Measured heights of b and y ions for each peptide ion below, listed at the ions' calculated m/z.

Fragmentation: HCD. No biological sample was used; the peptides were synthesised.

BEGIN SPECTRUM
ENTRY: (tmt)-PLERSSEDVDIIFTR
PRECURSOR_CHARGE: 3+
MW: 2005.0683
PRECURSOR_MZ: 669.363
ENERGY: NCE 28
175.119|549 y1
276.167|40 y2
363.229|100 b4++
406.745|30 b5++
423.235|90 y3
440.307|70 b2
450.261|30 b6++
514.782|120 b7++
536.319|180 y4
569.350|130 b3
572.296|849 b8++
621.830|60 b9++
649.403|549 y5
679.344|999 b10++
735.885|410 b11++
764.430|210 y6
792.428|380 b12++
863.499|410 y7
865.962|140 b13++
916.486|350 b14++
978.525|150 y8
1143.584|20 b8
1194.600|50 y10
1281.632|70 y11
END SPECTRUM

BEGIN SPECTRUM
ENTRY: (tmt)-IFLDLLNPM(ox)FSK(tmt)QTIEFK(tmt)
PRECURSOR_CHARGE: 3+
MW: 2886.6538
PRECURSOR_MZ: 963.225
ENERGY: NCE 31
343.254|749 b1
376.276|250 y1
490.323|250 b2
523.344|250 y2
603.407|250 b3
652.387|250 y3
718.434|749 b4
831.518|500 b5
866.518|250 y5
915.515|999 y11++
944.602|500 b6
972.537|500 y12++
994.577|250 y6
1058.645|749 b7
1085.621|500 y14++
1273.211|500 y17++
END SPECTRUM

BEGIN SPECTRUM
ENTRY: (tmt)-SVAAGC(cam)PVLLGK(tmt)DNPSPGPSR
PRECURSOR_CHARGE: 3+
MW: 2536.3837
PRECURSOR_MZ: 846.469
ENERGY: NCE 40
175.119|280 y1
262.151|20 y2
317.202|829 b1
359.204|90 y3
416.271|589 b2
487.308|779 b3
513.278|440 y5
558.345|549 b4
600.310|80 y6
615.366|559 b5
642.349|20 y10++
670.860|70 y11++
697.363|440 y7
727.402|50 y12++
775.397|829 b6
783.944|40 y13++
806.486|20 b12++
811.406|999 y8
864.000|70 b13++
872.450|30 b7
882.004|70 y15++
921.021|40 b14++
926.433|90 y9
962.020|10 y16++
969.548|20 b15++
971.518|170 b8
990.530|20 y17++
1013.064|10 b16++
1026.049|20 y18++
1061.568|20 y19++
1084.602|70 b9
1197.686|30 b10
1254.708|10 b11
1283.691|30 y10
1340.712|140 y11
1453.796|90 y12
1566.880|40 y13
1665.948|10 y14
1763.001|30 y15
END SPECTRUM

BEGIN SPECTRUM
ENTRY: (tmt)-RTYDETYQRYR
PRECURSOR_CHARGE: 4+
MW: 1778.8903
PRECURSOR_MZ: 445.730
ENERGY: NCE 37
175.119|300 y1
193.639|80 b1++
244.163|50 b2++
247.645|20 y3++
325.695|30 b3++
338.182|260 y2
383.208|999 b4++
386.271|10 b1
393.206|140 y5++
443.730|370 y6++
447.730|490 b5++
481.579|70 b9+++
498.253|310 b6++
508.251|569 y7++
535.933|40 b10+++
565.765|470 y8++
579.785|70 b7++
622.342|20 y4
643.814|70 b8++
647.297|150 y9++
650.382|20 b3
697.820|90 y10++
765.409|50 b4
894.452|40 b5
995.500|40 b6
END SPECTRUM

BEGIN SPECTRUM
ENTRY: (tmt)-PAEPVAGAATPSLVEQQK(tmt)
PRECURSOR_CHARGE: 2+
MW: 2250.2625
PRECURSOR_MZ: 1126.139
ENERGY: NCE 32
376.276|180 y1
398.260|200 b2
504.334|130 y2
527.303|999 b3
624.355|60 b4
632.393|180 y3
723.424|200 b5
761.435|180 y4
794.461|210 b6
851.482|80 b7
860.504|80 y5
922.520|120 b8
973.588|40 y6
993.557|140 b9
1094.604|260 b10
1157.673|340 y8
1258.720|100 y9
1278.689|20 b12
1329.758|60 y10
1391.773|30 b13
1400.795|30 y11
1457.816|90 y12
1528.853|60 y13
1724.974|110 y15
1854.017|20 y16
END SPECTRUM

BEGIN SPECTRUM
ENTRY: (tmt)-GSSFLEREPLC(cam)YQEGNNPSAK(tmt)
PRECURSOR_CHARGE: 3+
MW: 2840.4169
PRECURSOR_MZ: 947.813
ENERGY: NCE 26
287.192|68 b1
316.202|136 y4++
373.224|45 y5++
374.224|45 b2
376.276|386 y1
447.313|182 y2
461.256|68 b3
503.780|136 b7++
523.277|45 y8++
534.345|114 y3
568.301|409 b8++
587.307|45 y9++
608.324|68 b4
616.827|23 b9++
631.398|999 y4
668.838|23 y10++
673.369|91 b10++
721.408|68 b5
745.441|182 y5
748.854|23 y11++
753.385|114 b11++
834.916|91 b12++
850.451|159 b6
853.922|68 y13++
859.484|45 y6
898.946|204 b13++
916.505|318 y7
963.467|386 b14++
991.978|68 b15++
996.494|182 y15++
1045.548|68 y8
1048.999|114 b16++
1061.015|23 y16++
1106.021|363 b17++
1117.557|23 y17++
1135.594|23 b8
1173.606|23 y9
1233.582|45 b20++
END SPECTRUM

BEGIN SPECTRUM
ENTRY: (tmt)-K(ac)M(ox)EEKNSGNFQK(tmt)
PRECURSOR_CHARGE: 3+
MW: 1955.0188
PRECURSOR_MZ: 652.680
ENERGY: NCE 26
326.205|80 y3++
376.276|709 y1
467.249|350 b5++
504.334|999 y2
524.271|470 b6++
567.787|599 b7++
596.297|180 b8++
651.403|999 y3
726.853|430 b10++
765.446|250 y4
790.882|160 b11++
822.467|509 y5
909.499|270 y6
1023.542|190 y7
END SPECTRUM

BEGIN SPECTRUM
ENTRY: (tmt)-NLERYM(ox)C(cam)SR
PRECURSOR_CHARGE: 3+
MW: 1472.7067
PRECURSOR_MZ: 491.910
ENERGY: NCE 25
175.119|569 y1
262.151|140 y2
344.213|290 b1
366.644|320 y5++
371.724|959 b4++
422.182|559 y3
444.694|999 y6++
453.256|140 b5++
457.297|789 b2
526.773|519 b6++
565.758|170 y8++
569.217|410 y4
586.340|859 b3
606.789|360 b7++
650.305|899 b8++
732.280|639 y5
END SPECTRUM

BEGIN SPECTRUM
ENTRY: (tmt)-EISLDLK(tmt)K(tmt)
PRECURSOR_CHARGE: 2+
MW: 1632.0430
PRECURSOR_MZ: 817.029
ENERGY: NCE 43
359.213|999 b1
376.276|290 y1
472.297|280 b2
559.329|270 b3
672.413|60 b4
733.534|80 y2
787.440|430 b5
846.618|110 y3
900.524|30 b6
961.645|30 y4
1161.761|20 y6
END SPECTRUM

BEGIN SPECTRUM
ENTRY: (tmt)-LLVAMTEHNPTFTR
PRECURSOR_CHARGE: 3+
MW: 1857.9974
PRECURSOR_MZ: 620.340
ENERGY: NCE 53
175.119|240 y1
276.167|70 y2
343.254|779 b1
423.235|50 y3
456.338|999 b2
524.283|40 y4
555.407|719 b3
621.336|190 y5
626.444|490 b4
735.378|50 y6
757.484|80 b5
858.532|20 b6
872.437|10 y7
END SPECTRUM

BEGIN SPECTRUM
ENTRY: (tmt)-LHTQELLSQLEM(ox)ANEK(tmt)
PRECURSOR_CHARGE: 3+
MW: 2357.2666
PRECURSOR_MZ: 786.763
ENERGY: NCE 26
343.254|30 b1
355.213|50 b4++
376.276|390 y1
419.221|140 y5++
419.735|539 b5++
476.277|999 b6++
480.313|60 b2
483.742|60 y6++
505.318|280 y2
532.819|569 b7++
540.284|110 y7++
576.335|290 b8++
581.361|40 b3
604.313|40 y8++
619.361|649 y3
640.364|659 b9++
647.829|70 y9++
690.398|559 y4
696.906|500 b10++
709.419|70 b4
760.913|30 y11++
761.427|559 b11++
834.945|410 b12++
837.434|440 y5
838.462|250 b5
870.464|180 b13++
927.485|90 b14++
951.546|210 b6
966.476|539 y6
992.006|100 b15++
1064.630|330 b7
1079.560|220 y7
1151.662|130 b8
1207.619|60 y8
1279.721|110 b9
1294.651|130 y9
1392.805|80 b10
1407.735|20 y10
1521.847|50 b11
END SPECTRUM

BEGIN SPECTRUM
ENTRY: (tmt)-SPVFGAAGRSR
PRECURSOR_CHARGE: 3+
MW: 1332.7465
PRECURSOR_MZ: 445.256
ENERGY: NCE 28
175.119|370 y1
262.151|90 y2
273.659|100 y5++
309.178|80 y6++
317.202|240 b1
337.688|280 y7++
411.222|190 y8++
414.255|40 b2
475.274|180 y4
509.283|579 y10++
513.323|999 b3
536.809|150 b9++
546.311|210 y5
580.325|190 b10++
617.348|80 y6
660.392|160 b4
674.369|210 y7
717.413|390 b5
788.450|90 b6
821.438|60 y8
END SPECTRUM

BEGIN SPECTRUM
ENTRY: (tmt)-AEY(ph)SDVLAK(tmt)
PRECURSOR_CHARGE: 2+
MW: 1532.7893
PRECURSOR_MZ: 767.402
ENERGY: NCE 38
301.207|529 b1
376.276|879 y1
430.250|470 b2
447.313|809 y2
560.397|470 y3
659.465|609 y4
673.280|160 b3
760.312|80 b4
774.492|130 y5
861.524|190 y6
875.339|999 b5
974.407|390 b6
1087.491|370 b7
1104.554|110 y7
1158.528|210 b8
1233.597|90 y8
END SPECTRUM

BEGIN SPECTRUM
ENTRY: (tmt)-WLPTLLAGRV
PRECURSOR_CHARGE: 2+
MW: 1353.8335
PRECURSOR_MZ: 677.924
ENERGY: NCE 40
274.187|40 y2
331.209|50 y3
402.246|70 y4
416.250|999 b1
515.330|40 y5
529.334|609 b2
619.385|50 b9++
727.434|529 b4
729.462|80 y7
826.515|599 y8
840.518|350 b5
939.599|200 y9
953.602|60 b6
1024.639|30 b7
1081.661|40 b8
END SPECTRUM